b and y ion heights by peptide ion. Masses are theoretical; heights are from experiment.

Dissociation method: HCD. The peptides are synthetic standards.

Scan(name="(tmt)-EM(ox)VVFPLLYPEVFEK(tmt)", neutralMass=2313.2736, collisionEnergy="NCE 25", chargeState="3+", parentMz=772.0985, ions=[
    (376.2757, 16.0, "y1"),
    (489.2789, 84.0, "y6++"),
    (505.3183, 21.0, "y2"),
    (570.8105, 24.0, "y7++"),
    (605.3166, 1.0, "b3"),
    (652.3867, 43.0, "y3"),
    (704.3850, 18.0, "b4"),
    (732.4210, 2.0, "y10++"),
    (751.4551, 21.0, "y4"),
    (851.4534, 49.0, "b5"),
    (880.4977, 8.0, "y5"),
    (977.5505, 100.0, "y6"),
    (978.5413, 47.0, "y14++"),
    (1061.5903, 33.0, "b7"),
    (1140.6139, 15.0, "y7"),
    (1174.6743, 34.0, "b8"),
    (1253.6979, 3.0, "y8"),
    (1337.7377, 35.0, "b9")
])

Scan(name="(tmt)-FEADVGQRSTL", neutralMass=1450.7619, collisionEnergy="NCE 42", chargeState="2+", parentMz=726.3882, ions=[
    (132.1019, 2.0, "y1"),
    (233.1496, 5.0, "y2"),
    (377.2386, 19.0, "b1"),
    (476.2827, 4.0, "y4"),
    (506.2812, 23.0, "b2"),
    (566.8011, 8.0, "b8++"),
    (577.3184, 11.0, "b3"),
    (604.3413, 3.0, "y5"),
    (610.3171, 4.0, "b9++"),
    (660.8409, 4.0, "b10++"),
    (661.3628, 9.0, "y6"),
    (692.3453, 100.0, "b4"),
    (760.4312, 61.0, "y7"),
    (791.4137, 18.0, "b5"),
    (848.4351, 17.0, "b6"),
    (875.4581, 4.0, "y8"),
    (946.4952, 12.0, "y9"),
    (976.4937, 7.0, "b7"),
    (1075.5378, 9.0, "y10")
])

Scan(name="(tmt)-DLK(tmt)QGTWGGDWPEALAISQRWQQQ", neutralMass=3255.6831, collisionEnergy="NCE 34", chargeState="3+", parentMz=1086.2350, ions=[
    (147.0764, 3.0, "y1"),
    (275.1350, 1.0, "y2"),
    (345.1971, 12.0, "b1"),
    (408.2732, 3.0, "b3++"),
    (472.3025, 5.0, "b4++"),
    (500.8132, 4.0, "b5++"),
    (551.3370, 9.0, "b6++"),
    (589.2729, 1.0, "y4"),
    (644.3767, 5.0, "b7++"),
    (672.8875, 7.0, "b8++"),
    (701.3982, 5.0, "b9++"),
    (745.3740, 3.0, "y5"),
    (758.9116, 100.0, "b10++"),
    (777.9048, 1.0, "y13++"),
    (815.5391, 3.0, "b3"),
    (851.9513, 17.0, "b11++"),
    (873.4326, 3.0, "y6"),
    (900.4777, 2.0, "b12++"),
    (960.4646, 14.0, "y7"),
    (964.9990, 9.0, "b13++"),
    (1000.5175, 8.0, "b14++"),
    (1057.0596, 3.0, "b15++"),
    (1073.5487, 8.0, "y8"),
    (1092.5781, 3.0, "b16++"),
    (1101.6669, 3.0, "b6"),
    (1144.5858, 13.0, "y9"),
    (1257.6698, 8.0, "y10"),
    (1328.7069, 7.0, "y11"),
    (1401.7891, 1.0, "b9"),
    (1457.7495, 3.0, "y12"),
    (1516.8160, 7.0, "b10"),
    (1554.8024, 14.0, "y13"),
    (1555.8142, 9.0, "b23++"),
    (1702.8954, 1.0, "b11"),
    (1740.8816, 3.0, "y14")
])

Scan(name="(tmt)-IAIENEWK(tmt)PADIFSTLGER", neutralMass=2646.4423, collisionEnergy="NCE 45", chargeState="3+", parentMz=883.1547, ions=[
    (175.1190, 60.0, "y1"),
    (304.1616, 4.0, "y2"),
    (343.2543, 85.0, "b1"),
    (361.1830, 12.0, "y3"),
    (405.2112, 1.0, "y7++"),
    (414.2914, 100.0, "b2"),
    (474.2671, 12.0, "y4"),
    (527.3754, 38.0, "b3"),
    (575.3148, 7.0, "y5"),
    (603.3117, 1.0, "y11++"),
    (656.4180, 35.0, "b4"),
    (662.3468, 10.0, "y6"),
    (721.9240, 14.0, "b8++"),
    (770.4610, 27.0, "b5"),
    (781.9406, 1.0, "y12++"),
    (809.4152, 12.0, "y7"),
    (863.4824, 16.0, "b11++"),
    (899.5035, 28.0, "b6"),
    (922.4993, 49.0, "y8"),
    (993.5587, 1.0, "b13++"),
    (1037.5262, 5.0, "y9"),
    (1085.5829, 7.0, "b7"),
    (1087.5985, 1.0, "b15++"),
    (1108.5634, 4.0, "y10"),
    (1205.6161, 30.0, "y11"),
    (1562.8740, 1.0, "y12")
])

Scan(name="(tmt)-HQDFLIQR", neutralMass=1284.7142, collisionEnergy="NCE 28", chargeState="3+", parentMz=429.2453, ions=[
    (175.1190, 10.0, "y1"),
    (184.1182, 5.0, "b1++"),
    (208.6344, 3.0, "y3++"),
    (248.1475, 13.0, "b2++"),
    (265.1765, 2.0, "y4++"),
    (303.1775, 19.0, "y2"),
    (305.6609, 100.0, "b3++"),
    (367.2291, 32.0, "b1"),
    (379.1952, 28.0, "b4++"),
    (416.2616, 60.0, "y3"),
    (435.7372, 6.0, "b5++"),
    (460.2534, 1.0, "y7++"),
    (495.2877, 3.0, "b2"),
    (529.3456, 36.0, "y4"),
    (556.3085, 3.0, "b7++"),
    (610.3146, 16.0, "b3"),
    (676.4141, 16.0, "y5"),
    (757.3831, 8.0, "b4"),
    (791.4410, 8.0, "y6"),
    (870.4671, 2.0, "b5")
])